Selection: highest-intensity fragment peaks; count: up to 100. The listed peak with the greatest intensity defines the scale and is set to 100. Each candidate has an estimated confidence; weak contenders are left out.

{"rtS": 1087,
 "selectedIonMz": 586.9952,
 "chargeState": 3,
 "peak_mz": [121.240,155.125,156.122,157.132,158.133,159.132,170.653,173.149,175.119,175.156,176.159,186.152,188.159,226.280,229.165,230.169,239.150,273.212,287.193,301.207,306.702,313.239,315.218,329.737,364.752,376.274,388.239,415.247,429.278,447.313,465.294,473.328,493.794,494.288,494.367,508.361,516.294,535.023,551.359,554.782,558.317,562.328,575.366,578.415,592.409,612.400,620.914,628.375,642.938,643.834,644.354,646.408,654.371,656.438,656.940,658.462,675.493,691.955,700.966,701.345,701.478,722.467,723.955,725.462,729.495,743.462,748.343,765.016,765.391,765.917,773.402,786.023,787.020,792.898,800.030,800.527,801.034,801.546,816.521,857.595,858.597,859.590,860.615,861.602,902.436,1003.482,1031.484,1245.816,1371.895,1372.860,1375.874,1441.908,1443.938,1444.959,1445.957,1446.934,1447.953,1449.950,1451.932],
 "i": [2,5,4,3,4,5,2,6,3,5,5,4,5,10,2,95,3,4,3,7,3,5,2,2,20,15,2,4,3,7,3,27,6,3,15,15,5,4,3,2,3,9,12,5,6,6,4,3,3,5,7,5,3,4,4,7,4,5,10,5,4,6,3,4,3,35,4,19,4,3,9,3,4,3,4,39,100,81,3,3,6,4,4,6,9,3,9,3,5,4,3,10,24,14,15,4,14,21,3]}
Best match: [+229.1629]-GQTQEEEVRPK[+229.1629] (fairly confident, 90%)
Molecular formula: C69[13C]8H129N19[15N]2O25 | Calculated monoisotopic mass: 1757.9678 Da | Precursor mass error: -2.3 ppm | Matched intensity: 25% | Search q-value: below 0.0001 | Protein's organism: Homo sapiens
Fragment matches:
| m/z | ion |
|---|---|
| 230.17 | cleaved tag |
| 287.19 | b1 |
| 306.70 | y3-NH3 2+ |
| 315.22 | y3 2+ |
| 364.75 | y4 2+ |
| 376.27 | y1 |
| 415.25 | b2 |
| 429.28 | y5 2+ |
| 473.33 | y2 |
| 493.79 | y6 2+ |
| 516.29 | b3 |
| 558.32 | y7 2+ |
| 612.40 | y3-NH3 |
| 643.83 | b9 2+ |
| 644.35 | b4 |
| 773.40 | b5 |
| 902.44 | b6 |
| 1003.48 | a7 |
| 1031.48 | b7 |

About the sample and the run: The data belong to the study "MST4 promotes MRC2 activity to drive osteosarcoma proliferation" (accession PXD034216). Sample origin: Homo sapiens. Sample details: strain: SaOS-2; material: osteosarcoma cells; tmt mix: MST4 overexpression and empty vector control, three replicates each. The digest was prepared with trypsin. Data were collected with HCD fragmentation on Orbitrap Fusion.